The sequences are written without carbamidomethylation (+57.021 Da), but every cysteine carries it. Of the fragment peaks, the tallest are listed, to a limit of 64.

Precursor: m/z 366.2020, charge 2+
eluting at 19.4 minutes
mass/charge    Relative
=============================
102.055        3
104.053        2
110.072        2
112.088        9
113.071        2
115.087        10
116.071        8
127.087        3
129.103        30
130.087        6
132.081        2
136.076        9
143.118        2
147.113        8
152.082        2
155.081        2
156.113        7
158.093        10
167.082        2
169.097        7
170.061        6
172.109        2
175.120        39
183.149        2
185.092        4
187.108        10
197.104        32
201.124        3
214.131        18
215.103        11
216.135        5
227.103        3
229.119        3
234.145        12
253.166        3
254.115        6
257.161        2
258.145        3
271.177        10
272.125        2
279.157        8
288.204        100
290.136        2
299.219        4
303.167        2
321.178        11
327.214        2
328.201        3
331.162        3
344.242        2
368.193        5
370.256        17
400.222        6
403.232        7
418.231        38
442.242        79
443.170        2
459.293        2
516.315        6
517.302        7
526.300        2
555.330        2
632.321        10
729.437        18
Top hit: VDVPSSK [99%]
Modified residues: none | Elemental formula: C31H54N8O12 | Precursor error: +4.5 ppm | Share of listed intensity explained: 24% | Observed mass: 730.389 Da | Order taken from the database: none
Fragment annotation:
ion	m/z
y1	147.113
y2	234.145
y3	321.178
y4	418.231
y5	517.302
y6	632.321
b2	215.103
y1-H2O	129.103
y1-NH3	130.087
y2-H2O	216.135
y3-H2O	303.167
y4-H2O	400.222
a2	187.108

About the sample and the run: Recorded for this sample: material: cell pellet. Peptides were produced with trypsin as the protease. Acquired on Q Exactive.